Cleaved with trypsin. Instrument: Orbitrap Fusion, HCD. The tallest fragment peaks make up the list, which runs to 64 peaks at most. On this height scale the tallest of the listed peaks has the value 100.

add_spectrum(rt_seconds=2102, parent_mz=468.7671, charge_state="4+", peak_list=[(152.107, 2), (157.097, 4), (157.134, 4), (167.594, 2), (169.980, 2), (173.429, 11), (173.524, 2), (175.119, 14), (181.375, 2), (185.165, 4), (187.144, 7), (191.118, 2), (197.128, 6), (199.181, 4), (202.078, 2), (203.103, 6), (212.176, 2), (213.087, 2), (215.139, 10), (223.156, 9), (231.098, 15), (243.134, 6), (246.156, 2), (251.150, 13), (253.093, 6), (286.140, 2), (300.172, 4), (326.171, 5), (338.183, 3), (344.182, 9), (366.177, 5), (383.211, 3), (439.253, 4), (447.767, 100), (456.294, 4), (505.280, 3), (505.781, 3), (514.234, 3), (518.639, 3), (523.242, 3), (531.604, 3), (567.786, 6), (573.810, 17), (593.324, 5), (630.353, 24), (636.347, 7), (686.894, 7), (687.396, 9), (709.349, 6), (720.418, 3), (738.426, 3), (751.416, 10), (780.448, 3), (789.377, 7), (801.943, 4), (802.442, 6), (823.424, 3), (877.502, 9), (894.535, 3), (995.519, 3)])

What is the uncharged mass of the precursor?
The m/z less the proton mass (1.00728), all multiplied by 4, is 1871.039 Da.

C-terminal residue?
Arginine (R)

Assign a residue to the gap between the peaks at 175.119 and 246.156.
The observed gap, 71.037, agrees with the residue mass of alanine (A), 71.037.

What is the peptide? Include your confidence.
GLVTEIIHDPGRGAPLAR - 99%

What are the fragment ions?
175.119 is y1 +R; 246.156 is y2 +A; 456.294 is y4 +PL; 894.535 is y9; 447.767 is y9 2+; 505.280 is y10 2+ +D; 573.810 is y11 2+ +H; 630.353 is y12 2+ +I; 686.894 is y13 2+ +I; 751.416 is y14 2+ +E; 801.943 is y15 2+ +T; 780.448 is y8-NH3; 877.502 is y9-NH3; 439.253 is y9-NH3 2+; 636.347 is b12-NH3 2+; 203.103 is internal-TE-CO; 213.087 is internal-DP; 215.139 is internal-EI-CO; 223.156 is internal-IH-CO; 231.098 is internal-TE; 243.134 is internal-EI; 251.150 is internal-IH; 253.093 is internal-HD; 326.171 is internal-TEI-H2O; 344.182 is internal-TEI; 366.177 is internal-IHD; 505.781 is y10 2+ iso1; 687.396 is y13 2+ iso1; 802.442 is y15 2+ iso1

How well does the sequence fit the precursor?
Compared with the calculated m/z (468.7667), the error amounts to +0.8 ppm.